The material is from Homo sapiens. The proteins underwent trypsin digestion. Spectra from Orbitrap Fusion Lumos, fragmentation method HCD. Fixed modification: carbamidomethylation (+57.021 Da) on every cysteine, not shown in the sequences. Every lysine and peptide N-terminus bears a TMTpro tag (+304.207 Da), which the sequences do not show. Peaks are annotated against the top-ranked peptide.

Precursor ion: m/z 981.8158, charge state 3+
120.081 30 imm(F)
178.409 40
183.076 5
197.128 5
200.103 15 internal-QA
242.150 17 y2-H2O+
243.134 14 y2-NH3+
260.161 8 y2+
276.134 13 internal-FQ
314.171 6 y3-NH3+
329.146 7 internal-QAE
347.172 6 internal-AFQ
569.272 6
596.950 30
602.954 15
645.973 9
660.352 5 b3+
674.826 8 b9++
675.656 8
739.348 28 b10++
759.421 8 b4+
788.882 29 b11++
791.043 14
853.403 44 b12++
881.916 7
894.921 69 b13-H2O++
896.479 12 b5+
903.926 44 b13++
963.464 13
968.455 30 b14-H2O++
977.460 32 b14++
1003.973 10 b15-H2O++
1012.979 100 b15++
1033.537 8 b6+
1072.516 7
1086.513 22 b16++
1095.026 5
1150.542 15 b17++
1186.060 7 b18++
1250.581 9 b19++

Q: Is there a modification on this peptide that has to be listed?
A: No, there is none to report.

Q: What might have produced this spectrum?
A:
* PEEVHHGEEEVETFAFQAEIAQL | 0.99

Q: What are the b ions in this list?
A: b3, b4, b5, b6, b9, b10, b11, b12, b13, b14, b15, b16, b17, b18 and b19.

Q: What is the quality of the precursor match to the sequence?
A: The theoretical value, m/z 981.8159, yields a relative error of -0.1 ppm.